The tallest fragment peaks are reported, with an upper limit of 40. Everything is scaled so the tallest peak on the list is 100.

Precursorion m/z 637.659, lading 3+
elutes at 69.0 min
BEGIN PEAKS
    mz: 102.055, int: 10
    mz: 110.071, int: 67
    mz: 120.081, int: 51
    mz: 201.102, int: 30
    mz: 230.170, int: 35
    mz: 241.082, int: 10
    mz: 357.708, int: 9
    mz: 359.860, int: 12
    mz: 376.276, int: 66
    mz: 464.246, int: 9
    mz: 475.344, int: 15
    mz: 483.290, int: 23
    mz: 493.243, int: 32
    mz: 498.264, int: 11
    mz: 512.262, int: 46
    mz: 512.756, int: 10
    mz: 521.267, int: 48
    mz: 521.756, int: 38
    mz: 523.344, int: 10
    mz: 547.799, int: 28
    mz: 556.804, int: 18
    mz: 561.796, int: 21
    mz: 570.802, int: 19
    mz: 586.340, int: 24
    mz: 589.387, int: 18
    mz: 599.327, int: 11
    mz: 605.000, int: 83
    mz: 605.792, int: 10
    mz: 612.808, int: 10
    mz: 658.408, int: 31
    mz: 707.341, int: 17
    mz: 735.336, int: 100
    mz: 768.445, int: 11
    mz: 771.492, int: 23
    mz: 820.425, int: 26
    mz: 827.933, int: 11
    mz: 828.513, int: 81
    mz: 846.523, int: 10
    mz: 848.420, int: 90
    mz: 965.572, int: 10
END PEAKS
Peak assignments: 735.34 -> b5 | 848.42 -> b6 | 605.00 -> prec-H3PO4^3 | 828.51 -> y6-H3PO4 | 110.07 -> Imm-H | 376.28 -> y1 | 521.76 -> b8^2 | 230.17 -> whole tag | 493.24 -> b7^2 | 658.41 -> y4-H3PO4 | 820.43 -> a6 | 586.34 -> b4 | 771.49 -> y5-H3PO4 | 483.29 -> y7-H3PO4^2 | 589.39 -> y3 | 707.34 -> a5 | 475.34 -> y2 | 612.81 -> b10-H3PO4^2 | 965.57 -> y7-H3PO4
Top candidate: [TMT6plex]-DLAGC[Methylthio]IHGLS[Phospho]NVK[TMT6plex]
Match confidence: high
Modifications: a TMT 6/10/11-plex tag on the N-terminus, methylthio (MMTS) blocking on C5, phosphorylation on S10 and a TMT 6/10/11-plex tag on K13; Formula: C73[13C]8H138N19[15N]2O25PS2; Theoretical neutral mass: 1909.9561 Da; Intensity explained: 67%; Backbone bonds with an ion: 8 of 12; Protein match: Isocitrate dehydrogenase [NADP], mitochondrial (Idh2, P54071); Position in protein: 414-426; Protein's organism: Mus musculus

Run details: Sample species: Mus musculus. Conditions of this sample: strain: C57BL/6J; material: quadriceps muscle; extract: TiO2 phosphopeptide enrichment (acetyl-lysine flow-through); sex: male; mixed groups: young, aged, aged + Corylin, pooled reference. The proteins were cleaved with trypsin. MS instrument: Orbitrap Fusion Lumos.